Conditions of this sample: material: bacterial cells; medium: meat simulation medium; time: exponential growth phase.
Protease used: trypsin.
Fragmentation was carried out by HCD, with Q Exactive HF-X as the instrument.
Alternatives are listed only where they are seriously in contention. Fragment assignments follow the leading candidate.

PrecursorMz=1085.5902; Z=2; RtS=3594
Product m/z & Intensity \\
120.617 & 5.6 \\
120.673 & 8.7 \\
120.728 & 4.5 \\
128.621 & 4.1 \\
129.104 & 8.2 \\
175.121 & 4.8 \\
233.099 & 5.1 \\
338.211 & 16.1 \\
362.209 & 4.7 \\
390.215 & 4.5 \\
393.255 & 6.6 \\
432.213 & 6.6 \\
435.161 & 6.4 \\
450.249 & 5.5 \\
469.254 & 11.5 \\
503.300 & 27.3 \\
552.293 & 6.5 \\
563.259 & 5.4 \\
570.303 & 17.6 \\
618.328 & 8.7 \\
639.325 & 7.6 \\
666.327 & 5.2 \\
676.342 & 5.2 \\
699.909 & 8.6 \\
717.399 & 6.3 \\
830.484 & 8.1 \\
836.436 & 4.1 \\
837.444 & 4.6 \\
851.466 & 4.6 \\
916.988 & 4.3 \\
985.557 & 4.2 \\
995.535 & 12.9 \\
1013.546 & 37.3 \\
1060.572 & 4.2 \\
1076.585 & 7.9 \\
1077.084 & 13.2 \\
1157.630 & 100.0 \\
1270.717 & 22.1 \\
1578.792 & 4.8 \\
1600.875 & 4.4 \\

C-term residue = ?
The residue is arginine (R).

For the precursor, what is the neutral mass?
2169.166 Da, obtained as 2 × (m/z − 1.00728).

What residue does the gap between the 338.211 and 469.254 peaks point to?
That is a gap of 131.043, so it matches methionine (M) (residue mass 131.040).

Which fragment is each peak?
y1 +R 175.121, y3 +QS 390.215, y4 +L 503.300, y5 +D 618.328, y6 +V 717.399, y7 +I 830.484, y9 +TE 1060.572, y10 +P 1157.630, y11 +L 1270.717, y12^2 +K 699.909, y14 +SD 1600.875, y15^2 +T 851.466, y16^2 +M 916.988, b3 +[-17.0265]-QII 338.211, b4 +M 469.254, b5 +T 570.303, b9 1013.546, b5-H2O 552.293, b6-H2O 639.325, b9-H2O 995.535, a9 985.557, parent-H2O^2 1076.585, parent-NH3^2 1077.084, internal-MT 233.099, internal-TSDK 432.213, internal-MTSD 435.161

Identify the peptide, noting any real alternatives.
[-17.0265]-QIIMTSDKLPTEIVDLQSR
Confidence in the match: very strong
Probably co-isolated: LFTMVNDNGVQLAVTDFGAR [z=2] - b3 362.209, y4 450.249, y6 666.327, y8 836.436